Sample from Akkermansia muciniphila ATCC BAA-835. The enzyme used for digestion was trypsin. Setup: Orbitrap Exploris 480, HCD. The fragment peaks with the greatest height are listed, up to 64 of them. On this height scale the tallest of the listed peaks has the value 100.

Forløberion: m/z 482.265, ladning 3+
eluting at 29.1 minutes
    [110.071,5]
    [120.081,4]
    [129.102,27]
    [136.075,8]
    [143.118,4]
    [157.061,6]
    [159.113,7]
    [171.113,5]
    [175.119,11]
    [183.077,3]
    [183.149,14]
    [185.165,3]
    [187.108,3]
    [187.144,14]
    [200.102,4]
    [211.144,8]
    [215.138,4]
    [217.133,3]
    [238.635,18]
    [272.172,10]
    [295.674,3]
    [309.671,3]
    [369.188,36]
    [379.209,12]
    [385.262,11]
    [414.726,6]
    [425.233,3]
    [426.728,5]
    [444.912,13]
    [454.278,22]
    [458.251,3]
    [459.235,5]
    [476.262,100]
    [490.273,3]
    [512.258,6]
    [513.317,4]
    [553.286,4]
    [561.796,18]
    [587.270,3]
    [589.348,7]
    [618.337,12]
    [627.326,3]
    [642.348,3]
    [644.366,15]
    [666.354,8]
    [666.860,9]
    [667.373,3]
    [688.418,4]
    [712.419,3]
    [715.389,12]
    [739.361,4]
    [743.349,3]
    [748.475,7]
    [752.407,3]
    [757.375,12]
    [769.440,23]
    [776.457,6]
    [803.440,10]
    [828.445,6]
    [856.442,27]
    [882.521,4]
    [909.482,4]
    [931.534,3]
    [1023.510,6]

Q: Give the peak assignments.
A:
175.119	y1+
379.209	y3+
476.262	y4+
238.635	y4++
589.348	y5+
688.418	y6+
803.440	y7+
931.534	y8+
666.354	y12++
171.113	b2+
642.348	b6+
757.375	b7+
856.442	b8+
458.251	y4-H2O+
459.235	y4-NH3+
739.361	b7-H2O+
627.326	b12-NH3++
143.118	a2+
828.445	a8+
120.081	Imm-F
666.860	y12++ isotope

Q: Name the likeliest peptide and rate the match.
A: LGVDEKDVIPFGR
Confidence: 99%

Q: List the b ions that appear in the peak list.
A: b2, b6, b7 and b8.

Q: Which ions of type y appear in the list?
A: y1, y3, y4, y5, y6, y7, y8 and y12.